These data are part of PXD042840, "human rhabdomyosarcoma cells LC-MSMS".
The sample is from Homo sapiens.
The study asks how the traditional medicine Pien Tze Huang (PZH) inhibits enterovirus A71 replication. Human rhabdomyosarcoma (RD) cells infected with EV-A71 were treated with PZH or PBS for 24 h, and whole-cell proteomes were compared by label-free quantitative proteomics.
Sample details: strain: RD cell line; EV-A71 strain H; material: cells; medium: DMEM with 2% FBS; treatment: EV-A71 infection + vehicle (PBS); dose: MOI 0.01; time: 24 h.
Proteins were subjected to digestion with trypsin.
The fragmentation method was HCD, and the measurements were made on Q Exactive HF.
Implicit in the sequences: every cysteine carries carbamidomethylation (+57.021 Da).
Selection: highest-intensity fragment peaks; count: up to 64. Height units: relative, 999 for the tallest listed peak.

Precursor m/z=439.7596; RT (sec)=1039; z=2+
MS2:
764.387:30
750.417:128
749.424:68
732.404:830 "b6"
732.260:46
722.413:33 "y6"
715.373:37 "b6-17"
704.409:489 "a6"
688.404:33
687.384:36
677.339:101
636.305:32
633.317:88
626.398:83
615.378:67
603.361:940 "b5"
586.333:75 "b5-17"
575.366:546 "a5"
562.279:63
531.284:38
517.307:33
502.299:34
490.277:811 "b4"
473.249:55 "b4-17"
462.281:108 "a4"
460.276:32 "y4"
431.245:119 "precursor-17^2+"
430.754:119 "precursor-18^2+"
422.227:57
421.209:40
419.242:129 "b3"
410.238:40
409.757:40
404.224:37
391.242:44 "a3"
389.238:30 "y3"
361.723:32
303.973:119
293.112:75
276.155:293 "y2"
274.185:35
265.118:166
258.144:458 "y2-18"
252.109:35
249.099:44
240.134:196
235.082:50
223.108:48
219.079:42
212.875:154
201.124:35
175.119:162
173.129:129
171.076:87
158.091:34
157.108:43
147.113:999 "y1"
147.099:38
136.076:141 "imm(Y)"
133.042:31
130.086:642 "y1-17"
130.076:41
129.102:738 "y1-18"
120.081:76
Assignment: RVYAIEK (fair, 75%)